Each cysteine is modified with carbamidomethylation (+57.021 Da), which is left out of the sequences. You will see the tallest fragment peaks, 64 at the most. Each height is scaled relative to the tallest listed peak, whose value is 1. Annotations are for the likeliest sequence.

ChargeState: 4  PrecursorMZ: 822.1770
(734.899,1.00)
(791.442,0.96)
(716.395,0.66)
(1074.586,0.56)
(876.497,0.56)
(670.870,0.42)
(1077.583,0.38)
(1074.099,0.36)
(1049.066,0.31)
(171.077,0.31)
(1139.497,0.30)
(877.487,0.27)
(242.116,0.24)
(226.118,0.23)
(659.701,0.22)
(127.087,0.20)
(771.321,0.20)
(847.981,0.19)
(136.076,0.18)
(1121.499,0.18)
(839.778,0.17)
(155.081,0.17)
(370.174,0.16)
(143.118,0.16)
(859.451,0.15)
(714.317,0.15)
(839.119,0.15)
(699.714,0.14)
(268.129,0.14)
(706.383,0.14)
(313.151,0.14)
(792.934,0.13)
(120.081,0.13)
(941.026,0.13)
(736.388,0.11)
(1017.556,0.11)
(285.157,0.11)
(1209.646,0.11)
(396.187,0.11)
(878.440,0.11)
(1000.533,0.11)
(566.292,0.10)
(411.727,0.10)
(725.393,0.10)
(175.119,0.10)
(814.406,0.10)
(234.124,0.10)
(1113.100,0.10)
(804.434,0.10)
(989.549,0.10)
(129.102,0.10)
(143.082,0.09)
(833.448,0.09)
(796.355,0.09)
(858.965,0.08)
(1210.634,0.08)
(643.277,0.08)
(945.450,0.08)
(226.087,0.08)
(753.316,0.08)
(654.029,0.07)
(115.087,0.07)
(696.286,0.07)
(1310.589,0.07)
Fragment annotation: 175.119 (y(1) +R), 670.870 (y(13)^2+), 706.383 (y(14)^2+ +A), 734.899 (y(15)^2+ +G), 791.442 (y(16)^2+ +L), 847.981 (y(17)^2+ +I), 876.497 (y(18)^2+ +G), 659.701 (y(20)^3+ +PQ), 1017.556 (y(21)^2+ +G), 1074.099 (y(22)^2+ +P[Oxidation]), 716.395 (y(22)^3+), 1209.646 (y(25)^2+ +P[Oxidation]GT), 839.119 (y(26)^3+ +P), 155.081 (b(2) +GP), 242.116 (b(3) +S), 643.277 (b(8)), 714.317 (b(9) +A), 771.321 (b(10) +G), 1139.497 (b(14)), 1210.634 (y(12)-NH3), 696.286 (b(9)-H2O), 753.316 (b(10)-H2O), 1121.499 (b(14)-H2O), 127.087 (a(2)), 115.087 (int(AA-CO)), 143.082 (int(AA)), 171.077 (int(P[Oxidation]G)), 226.118 (int(PQ)), 268.129 (int(GPP[Oxidation])), 396.187 (int(P[Oxidation]GPQ)), 566.292 (int(P[Oxidation]GPQGI))
Top hit: GPSGESGAAGPP[Oxidation]GTP[Oxidation]GPQGILGAP[Oxidation]GILGLP[Oxidation]GSRGER
Confidence: 30%
Competing matches: GPSGESGAAGPP[Oxidation]GTP[Oxidation]GPQGLLGAP[Oxidation]GILGLP[Oxidation]GSRGER - 5%
I/L variants: identical fragment masses.
Precursor neutral mass: 3284.679 Da

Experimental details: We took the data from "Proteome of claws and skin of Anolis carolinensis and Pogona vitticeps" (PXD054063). Species listed for the study: Anolis carolinensis and Pogona vitticeps. The peptides result from digestion with trypsin. Measured on Orbitrap Exploris 480 (HCD).